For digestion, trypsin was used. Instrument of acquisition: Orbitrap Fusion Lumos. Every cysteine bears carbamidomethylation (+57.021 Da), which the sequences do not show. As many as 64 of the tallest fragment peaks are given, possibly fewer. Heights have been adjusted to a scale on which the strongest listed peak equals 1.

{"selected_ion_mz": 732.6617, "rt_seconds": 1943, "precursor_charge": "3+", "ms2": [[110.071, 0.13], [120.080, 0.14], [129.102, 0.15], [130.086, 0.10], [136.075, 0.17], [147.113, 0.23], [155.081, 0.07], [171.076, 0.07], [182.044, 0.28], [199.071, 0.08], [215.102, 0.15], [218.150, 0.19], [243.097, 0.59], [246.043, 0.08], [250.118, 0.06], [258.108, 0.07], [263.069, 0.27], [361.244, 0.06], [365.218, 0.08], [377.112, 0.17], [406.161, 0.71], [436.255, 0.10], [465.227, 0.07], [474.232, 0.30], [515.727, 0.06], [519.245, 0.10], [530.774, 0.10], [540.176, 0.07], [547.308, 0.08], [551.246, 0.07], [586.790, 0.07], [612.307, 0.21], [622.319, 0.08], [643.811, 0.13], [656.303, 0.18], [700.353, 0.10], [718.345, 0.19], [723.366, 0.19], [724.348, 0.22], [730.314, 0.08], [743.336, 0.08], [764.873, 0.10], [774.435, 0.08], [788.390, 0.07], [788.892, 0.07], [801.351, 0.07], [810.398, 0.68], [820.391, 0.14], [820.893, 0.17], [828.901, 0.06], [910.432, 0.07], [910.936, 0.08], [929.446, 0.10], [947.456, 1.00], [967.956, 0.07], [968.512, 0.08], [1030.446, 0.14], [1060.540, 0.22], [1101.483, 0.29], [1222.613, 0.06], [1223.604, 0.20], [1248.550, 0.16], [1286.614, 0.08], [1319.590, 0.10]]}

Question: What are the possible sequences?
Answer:
#1 DM(+15.99)NYQEINGM(+15.99)GHNLGETLK (prob. 99%)

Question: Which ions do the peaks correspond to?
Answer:
mz,ion
110.071,imm. H
129.102,y1-H2O
130.086,y1-NH3
136.075,imm. Y
147.113,y1
199.071,b2-CH4SO
263.069,b2
361.244,y3
377.112,b3
540.176,b4
547.308,y5
586.790,y11++
643.811,y12++
700.353,y13++
764.873,y14++
774.435,y7
820.391,y15-NH3++
820.893,y15-NH3++ iso1
828.901,y15++
910.432,y16++
910.936,y16++ iso1
968.512,y9
1222.613,y12-CH4SO
1286.614,y12

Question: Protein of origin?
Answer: Peptidase (CUC04_04965, A0A2G9II84), residues 595 to 613; the same sequence is also encoded elsewhere (other genes: 7).

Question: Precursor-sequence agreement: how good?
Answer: The expected m/z is 732.6614, making the error +0.4 ppm.

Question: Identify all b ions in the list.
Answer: b2, b3 and b4.